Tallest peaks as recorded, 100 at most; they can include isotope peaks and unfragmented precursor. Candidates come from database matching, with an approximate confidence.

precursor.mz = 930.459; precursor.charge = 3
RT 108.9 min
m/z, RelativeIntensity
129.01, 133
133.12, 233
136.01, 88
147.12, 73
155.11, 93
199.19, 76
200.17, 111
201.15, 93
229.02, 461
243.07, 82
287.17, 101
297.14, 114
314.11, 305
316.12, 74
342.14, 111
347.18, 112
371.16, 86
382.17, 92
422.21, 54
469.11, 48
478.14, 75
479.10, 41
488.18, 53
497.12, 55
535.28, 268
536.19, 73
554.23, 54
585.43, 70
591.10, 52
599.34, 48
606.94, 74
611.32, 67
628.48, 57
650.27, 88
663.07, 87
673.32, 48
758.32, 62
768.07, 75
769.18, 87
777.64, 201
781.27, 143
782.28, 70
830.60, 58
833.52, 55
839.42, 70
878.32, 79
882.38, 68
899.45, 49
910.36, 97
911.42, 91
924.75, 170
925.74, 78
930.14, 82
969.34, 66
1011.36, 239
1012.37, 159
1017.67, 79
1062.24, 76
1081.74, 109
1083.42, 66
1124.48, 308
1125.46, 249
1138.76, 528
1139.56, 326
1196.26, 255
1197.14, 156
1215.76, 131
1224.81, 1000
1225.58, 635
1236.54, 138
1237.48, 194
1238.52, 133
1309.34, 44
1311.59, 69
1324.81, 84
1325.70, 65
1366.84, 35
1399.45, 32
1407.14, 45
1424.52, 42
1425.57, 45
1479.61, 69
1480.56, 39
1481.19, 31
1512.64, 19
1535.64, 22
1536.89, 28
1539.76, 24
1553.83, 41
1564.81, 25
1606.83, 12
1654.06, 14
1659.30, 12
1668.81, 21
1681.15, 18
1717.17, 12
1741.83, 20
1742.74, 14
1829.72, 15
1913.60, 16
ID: GGNIGDGGGAADRVINQILTEMDGMSIK
Reliability: 0.99
Other candidates: none close
Modified residues: none
Formula: C114H193N35O42S2
Calculated mass: 2788.3484 Da
Intensity explained: 56%
Observed mass: 2788.355 Da
Annotated peaks: 147.12: y1, 347.18: y3, 478.14: y4, 535.28: y5, 650.27: y6, 781.27: y7, 910.36: y8, 1011.36: y9, 1124.48: y10, 1237.48: y11, 1479.61: y13, 1017.67: y18^2, 1081.74: y20^2, 1138.76: y22^2, 1196.26: y23^2, 1224.81: y24^2, 1366.84: y27^2, 229.02: b3, 342.14: b4, 200.17: b5^2, 599.34: b14^2, 1424.52: b16, 833.52: b18^2, 129.01: y1-H2O, 243.07: y2-NH3, 1215.76: y24-H2O^2, 497.12: b6-NH3, 554.23: b7-NH3, 1535.64: b17-NH3, 314.11: a4, 371.16: a5, 382.17: b5-NH3 or y7-H2O^2, 536.19: y5 iso1, 782.28: y7 iso1, 1012.37: y9 iso1, 1125.46: y10 iso1, 1238.52: y11 iso1, 1425.57: b16 iso1, 1480.56: y13 iso1

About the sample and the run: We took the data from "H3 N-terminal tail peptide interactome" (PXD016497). Derived from Xenopus laevis. The sample: material: egg extract; extract: biotinylated H3.3 N-terminal tail peptide pull-down, streptavidin beads. Enzyme: trypsin. The instrument in this experiment was Orbitrap Fusion; ions were fragmented by HCD. Fragments were measured at unit resolution, so match them within 0.5 m/z.